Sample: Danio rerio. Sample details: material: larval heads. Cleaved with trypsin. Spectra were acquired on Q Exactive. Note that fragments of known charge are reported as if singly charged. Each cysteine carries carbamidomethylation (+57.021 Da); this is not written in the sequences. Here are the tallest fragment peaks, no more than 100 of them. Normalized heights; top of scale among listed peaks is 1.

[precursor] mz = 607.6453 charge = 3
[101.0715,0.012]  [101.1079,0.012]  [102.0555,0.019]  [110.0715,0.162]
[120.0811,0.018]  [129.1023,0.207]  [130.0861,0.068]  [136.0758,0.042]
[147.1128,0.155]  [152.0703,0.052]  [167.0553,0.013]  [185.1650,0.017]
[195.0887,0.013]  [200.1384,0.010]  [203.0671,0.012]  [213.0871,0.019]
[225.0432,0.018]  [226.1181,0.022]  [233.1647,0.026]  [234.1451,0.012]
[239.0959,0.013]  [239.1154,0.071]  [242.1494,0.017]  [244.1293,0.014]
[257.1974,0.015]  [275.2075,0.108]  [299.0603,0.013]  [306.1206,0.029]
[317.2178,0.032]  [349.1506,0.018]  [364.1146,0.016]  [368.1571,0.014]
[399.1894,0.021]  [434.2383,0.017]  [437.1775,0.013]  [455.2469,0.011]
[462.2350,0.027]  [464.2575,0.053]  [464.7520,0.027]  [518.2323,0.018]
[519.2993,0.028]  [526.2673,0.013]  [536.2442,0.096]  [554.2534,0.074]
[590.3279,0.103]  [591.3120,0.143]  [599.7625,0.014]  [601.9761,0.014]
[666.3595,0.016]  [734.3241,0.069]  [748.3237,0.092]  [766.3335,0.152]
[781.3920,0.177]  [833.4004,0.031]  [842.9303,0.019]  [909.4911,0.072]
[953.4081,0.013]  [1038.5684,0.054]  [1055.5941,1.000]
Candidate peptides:
  HTESVPDPRAVNQDKK (90%)
Modified residues: none; Formula: C76H125N25O27; Backbone bonds with an ion: 6 of 15; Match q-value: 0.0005; Source protein: Calcium-transporting ATPase (atp2a1, Q642Z0); Position in protein: 190-205; Neutral mass: 1819.914 Da
Matched peaks: immonium Q 101.0715, immonium K 101.1079, immonium E 102.0555, immonium H 110.0715, y1-H2O 129.1023, y1-NH3 130.0861, y1 147.1128, int PD 213.0871, b2 239.1154, int DK 244.1293, y2-H2O 257.1974, y2 275.2075, b3 368.1571, int SVPD 399.1894, b4-H2O 437.1775, y9-H2O++ 519.2993, b5-H2O 536.2442, b5 554.2534, prec-NH3+++ 601.9761, b7-H2O 748.3237, b7 766.3335, y9-NH3 1038.5684, y9 1055.5941